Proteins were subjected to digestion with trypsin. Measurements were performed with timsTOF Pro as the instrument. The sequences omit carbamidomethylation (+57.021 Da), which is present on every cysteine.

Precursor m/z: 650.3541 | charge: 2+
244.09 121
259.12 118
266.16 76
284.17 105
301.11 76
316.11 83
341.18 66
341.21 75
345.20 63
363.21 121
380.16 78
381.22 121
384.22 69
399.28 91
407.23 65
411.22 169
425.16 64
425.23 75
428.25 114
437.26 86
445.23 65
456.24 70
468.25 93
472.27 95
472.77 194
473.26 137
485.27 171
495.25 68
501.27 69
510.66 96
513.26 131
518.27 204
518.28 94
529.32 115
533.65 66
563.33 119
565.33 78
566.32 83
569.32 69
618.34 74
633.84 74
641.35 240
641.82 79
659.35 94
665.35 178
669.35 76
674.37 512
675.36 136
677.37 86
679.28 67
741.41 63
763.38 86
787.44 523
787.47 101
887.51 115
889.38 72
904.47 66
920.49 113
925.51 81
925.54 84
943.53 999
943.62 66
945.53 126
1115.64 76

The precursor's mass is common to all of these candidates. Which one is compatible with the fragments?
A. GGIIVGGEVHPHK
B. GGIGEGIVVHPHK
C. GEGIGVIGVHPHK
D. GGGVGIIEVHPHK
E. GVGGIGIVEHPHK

Which one? C, GEGIGVIGVHPHK.

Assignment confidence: confident
Ion assignments: y9 943.53 | y6 674.37 | prec-H2O++ 641.35 | b8-H2O 665.35 | a6 485.27 | b6 513.26 | y3-H2O 363.21 | y3 381.22 | b3 244.09 | y2 284.17 | y7 787.47 | y9++ 472.27 | y4 518.28 | y2-H2O 266.16 | b6-H2O 495.25